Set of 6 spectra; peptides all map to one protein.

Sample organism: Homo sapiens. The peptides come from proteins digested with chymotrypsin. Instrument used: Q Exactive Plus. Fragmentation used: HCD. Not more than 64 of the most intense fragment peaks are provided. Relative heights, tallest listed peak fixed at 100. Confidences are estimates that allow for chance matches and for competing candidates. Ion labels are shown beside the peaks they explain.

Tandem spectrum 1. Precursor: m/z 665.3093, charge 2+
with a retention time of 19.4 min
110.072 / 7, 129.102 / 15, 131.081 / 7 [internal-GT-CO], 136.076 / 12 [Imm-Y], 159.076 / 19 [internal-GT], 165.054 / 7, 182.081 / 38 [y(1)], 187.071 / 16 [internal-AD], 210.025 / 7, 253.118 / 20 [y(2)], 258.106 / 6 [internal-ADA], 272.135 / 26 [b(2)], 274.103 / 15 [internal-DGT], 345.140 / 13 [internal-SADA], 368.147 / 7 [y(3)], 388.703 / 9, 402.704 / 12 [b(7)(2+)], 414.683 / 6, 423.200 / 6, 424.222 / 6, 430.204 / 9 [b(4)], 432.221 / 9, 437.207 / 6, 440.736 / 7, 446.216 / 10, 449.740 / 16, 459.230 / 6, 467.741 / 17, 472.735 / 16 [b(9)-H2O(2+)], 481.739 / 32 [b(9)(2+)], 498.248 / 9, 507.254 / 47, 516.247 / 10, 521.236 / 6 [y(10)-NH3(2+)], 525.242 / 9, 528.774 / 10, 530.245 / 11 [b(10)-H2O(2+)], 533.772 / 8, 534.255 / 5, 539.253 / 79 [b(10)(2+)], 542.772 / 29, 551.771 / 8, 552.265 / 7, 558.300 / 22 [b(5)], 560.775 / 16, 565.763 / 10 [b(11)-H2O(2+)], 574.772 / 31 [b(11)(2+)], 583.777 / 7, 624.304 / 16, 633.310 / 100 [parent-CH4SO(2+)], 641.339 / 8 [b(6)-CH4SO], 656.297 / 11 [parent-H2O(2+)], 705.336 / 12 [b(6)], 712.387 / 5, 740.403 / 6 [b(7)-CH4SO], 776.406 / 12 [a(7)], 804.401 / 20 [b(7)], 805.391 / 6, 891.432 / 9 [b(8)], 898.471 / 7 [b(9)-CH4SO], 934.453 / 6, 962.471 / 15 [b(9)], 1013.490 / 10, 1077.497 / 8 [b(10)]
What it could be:
1) RDGTKM(+15.99)VSADAY: 99%

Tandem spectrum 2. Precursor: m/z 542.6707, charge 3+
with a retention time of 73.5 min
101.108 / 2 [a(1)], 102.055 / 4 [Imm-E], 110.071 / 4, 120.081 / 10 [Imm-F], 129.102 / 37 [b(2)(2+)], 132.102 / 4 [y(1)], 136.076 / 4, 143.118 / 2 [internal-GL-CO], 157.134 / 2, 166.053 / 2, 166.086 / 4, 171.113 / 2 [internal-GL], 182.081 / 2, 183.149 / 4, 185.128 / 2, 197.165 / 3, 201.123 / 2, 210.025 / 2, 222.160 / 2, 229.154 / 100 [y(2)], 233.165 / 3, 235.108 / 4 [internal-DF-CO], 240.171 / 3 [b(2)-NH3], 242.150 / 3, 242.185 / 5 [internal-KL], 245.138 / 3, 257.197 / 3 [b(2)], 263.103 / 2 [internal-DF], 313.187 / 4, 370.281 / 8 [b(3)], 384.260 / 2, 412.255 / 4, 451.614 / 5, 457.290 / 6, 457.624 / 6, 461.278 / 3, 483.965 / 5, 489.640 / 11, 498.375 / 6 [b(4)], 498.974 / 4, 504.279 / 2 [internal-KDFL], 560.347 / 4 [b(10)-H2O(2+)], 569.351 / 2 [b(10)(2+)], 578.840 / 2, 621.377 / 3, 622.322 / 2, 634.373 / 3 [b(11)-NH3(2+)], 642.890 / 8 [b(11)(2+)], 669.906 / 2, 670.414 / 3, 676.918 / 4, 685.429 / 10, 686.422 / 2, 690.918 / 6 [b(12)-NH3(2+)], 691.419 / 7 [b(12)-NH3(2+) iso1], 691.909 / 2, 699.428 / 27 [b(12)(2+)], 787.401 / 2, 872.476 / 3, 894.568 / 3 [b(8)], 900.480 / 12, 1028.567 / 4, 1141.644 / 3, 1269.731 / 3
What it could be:
1) KKLKPGLEKDFLPL: 99%

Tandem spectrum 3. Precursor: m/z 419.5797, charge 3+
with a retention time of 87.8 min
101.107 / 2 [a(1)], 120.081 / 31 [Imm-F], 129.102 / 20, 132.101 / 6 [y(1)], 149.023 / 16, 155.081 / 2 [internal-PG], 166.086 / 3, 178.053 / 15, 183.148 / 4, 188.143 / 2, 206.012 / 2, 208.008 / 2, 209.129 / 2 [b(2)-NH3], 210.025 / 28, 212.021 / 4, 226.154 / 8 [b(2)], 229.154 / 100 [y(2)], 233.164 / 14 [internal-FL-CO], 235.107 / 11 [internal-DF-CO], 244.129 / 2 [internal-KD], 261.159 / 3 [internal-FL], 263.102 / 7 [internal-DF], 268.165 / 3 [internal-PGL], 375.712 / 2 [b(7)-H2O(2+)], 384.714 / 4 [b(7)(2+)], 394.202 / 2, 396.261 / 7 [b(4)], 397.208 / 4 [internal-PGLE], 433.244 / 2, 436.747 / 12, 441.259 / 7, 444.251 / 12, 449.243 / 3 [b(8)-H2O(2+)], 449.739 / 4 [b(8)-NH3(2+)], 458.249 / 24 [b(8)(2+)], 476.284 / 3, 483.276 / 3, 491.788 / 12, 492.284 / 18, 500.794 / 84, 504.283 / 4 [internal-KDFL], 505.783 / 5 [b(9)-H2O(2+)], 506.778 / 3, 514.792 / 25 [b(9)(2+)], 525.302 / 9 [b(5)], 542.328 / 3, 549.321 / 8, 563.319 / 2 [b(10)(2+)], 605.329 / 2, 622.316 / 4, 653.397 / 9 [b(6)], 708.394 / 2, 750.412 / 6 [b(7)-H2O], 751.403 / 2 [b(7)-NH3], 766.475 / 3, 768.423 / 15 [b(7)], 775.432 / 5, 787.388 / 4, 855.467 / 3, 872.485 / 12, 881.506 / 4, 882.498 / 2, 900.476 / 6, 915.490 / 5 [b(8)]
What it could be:
1) KPGLEKDFLPL: 99%

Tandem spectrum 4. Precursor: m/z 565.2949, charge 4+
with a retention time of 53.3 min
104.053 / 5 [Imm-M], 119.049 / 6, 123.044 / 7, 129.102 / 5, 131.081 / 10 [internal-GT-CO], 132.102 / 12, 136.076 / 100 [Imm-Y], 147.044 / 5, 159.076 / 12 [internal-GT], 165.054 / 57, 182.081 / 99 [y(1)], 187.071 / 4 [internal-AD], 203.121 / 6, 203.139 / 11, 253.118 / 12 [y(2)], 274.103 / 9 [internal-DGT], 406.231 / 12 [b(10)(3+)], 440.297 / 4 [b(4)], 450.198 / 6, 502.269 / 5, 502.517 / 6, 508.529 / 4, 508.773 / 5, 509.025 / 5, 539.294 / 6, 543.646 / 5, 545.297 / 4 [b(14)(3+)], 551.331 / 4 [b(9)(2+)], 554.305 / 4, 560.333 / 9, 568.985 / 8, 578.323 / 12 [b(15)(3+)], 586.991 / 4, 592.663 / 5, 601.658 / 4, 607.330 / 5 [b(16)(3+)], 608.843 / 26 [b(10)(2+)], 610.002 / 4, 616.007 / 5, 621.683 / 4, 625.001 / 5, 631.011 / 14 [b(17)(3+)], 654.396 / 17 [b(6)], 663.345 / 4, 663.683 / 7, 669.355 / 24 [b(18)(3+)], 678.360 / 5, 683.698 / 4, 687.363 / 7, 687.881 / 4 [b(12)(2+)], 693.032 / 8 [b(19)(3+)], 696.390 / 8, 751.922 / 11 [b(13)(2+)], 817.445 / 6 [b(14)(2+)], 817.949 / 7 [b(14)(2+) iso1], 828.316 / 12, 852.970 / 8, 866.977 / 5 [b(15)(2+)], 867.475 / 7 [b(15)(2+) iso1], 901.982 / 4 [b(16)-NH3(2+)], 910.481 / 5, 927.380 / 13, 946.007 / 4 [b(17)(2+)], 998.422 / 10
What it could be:
1) ARVIVDKYRDGTKMVSADAY: 99%

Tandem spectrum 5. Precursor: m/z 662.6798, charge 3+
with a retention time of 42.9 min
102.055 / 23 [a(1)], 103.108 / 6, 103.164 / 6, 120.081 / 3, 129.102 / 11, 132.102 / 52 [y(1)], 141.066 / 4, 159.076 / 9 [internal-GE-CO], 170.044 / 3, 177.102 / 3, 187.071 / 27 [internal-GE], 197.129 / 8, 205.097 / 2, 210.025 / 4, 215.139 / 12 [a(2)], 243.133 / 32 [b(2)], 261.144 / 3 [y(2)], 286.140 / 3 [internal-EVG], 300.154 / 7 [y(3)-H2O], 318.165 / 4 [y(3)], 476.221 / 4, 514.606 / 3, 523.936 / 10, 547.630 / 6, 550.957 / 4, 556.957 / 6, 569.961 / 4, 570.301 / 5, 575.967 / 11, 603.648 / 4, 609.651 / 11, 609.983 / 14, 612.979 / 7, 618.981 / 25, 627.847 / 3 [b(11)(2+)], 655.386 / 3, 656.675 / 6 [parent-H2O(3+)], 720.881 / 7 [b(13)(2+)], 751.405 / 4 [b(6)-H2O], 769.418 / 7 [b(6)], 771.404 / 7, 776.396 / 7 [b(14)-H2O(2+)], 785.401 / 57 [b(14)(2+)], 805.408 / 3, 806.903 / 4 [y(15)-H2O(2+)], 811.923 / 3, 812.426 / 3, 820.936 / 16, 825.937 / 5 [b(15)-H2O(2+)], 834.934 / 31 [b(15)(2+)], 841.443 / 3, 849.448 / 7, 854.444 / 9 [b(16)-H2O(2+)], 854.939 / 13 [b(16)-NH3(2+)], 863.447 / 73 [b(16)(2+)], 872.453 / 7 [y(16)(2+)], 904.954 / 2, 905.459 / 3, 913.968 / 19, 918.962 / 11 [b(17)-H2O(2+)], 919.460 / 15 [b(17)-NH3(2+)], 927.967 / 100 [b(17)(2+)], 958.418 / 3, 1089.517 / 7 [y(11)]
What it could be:
1) EILRQEKGGSRGEEVGEL: 99%

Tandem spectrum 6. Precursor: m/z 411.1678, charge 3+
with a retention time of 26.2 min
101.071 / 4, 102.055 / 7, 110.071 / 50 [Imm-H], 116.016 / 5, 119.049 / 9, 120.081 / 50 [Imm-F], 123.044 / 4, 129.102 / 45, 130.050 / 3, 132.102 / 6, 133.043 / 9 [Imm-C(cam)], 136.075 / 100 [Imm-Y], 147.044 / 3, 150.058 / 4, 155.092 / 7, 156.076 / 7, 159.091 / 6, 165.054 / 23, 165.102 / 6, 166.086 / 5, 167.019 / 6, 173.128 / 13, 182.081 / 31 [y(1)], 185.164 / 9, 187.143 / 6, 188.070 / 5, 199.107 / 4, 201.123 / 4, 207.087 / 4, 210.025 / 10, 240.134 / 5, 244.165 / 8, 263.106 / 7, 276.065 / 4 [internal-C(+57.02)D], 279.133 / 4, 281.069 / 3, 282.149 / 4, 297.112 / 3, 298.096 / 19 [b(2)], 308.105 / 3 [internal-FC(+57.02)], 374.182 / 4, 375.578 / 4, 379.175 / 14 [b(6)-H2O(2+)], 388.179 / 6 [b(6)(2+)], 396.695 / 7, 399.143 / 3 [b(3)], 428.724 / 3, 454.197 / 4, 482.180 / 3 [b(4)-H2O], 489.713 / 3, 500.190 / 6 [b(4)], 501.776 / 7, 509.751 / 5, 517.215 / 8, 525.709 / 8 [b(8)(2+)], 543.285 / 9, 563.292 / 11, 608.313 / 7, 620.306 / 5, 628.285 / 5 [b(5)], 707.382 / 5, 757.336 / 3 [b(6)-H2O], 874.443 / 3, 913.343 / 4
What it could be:
1) HC(+57.02)TTKFC(+57.02)DY: 99%

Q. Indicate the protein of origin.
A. 2',3'-cyclic-nucleotide 3'-phosphodiesterase (CNP, P09543).

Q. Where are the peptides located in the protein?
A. ARVIVDKYRDGTKMVSADAY (67-86), RDGTKMVSADAY (75-86), KKLKPGLEKDFLPL (175-188), KPGLEKDFLPL (178-188), HCTTKFCDY (251-259), EILRQEKGGSRGEEVGEL (350-367).

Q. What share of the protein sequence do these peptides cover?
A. The peptides cover 61 of the 421 residues, i.e. 14%.